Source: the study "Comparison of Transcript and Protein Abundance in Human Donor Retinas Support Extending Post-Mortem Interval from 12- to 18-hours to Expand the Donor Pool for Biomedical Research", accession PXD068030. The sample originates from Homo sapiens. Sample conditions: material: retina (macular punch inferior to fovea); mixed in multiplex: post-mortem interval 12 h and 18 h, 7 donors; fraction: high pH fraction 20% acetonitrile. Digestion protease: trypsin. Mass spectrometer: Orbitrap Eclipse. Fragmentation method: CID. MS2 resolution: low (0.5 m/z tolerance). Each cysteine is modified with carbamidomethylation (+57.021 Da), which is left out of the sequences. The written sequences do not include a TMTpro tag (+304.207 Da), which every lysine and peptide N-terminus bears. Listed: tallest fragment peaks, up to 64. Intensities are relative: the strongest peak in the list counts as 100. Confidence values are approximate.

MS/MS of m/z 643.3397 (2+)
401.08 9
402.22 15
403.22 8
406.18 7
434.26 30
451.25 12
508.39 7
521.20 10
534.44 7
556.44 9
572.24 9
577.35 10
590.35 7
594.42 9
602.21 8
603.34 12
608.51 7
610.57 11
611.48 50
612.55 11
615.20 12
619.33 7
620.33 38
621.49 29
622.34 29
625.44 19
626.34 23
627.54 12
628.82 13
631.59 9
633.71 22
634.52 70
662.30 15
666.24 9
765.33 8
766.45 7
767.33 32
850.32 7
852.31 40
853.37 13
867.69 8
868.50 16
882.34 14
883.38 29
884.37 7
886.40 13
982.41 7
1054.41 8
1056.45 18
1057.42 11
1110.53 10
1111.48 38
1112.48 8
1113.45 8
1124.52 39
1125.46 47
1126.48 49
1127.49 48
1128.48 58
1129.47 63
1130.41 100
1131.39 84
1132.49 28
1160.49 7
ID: ESVFTNER (prob. 0.99)
Mods: only the fixed ones | Theoretical neutral mass: 1284.6635 Da | Error: +1.1 ppm | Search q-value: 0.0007 | Species: Homo sapiens | Neutral mass: 1284.665 Da
Fragment assignments: y5 at 666.24, y6 at 765.33, y7 at 852.31, b1 at 434.26, b2 at 521.20, b3 at 620.33, b4 at 767.33, b5 at 868.50, b6 at 982.41, b7 at 1111.48, b3-H2O at 602.21, b5-H2O at 850.32, a1 at 406.18, p-H2O²⁺ at 634.52, y7 isotope at 853.37, b7 isotope at 1112.48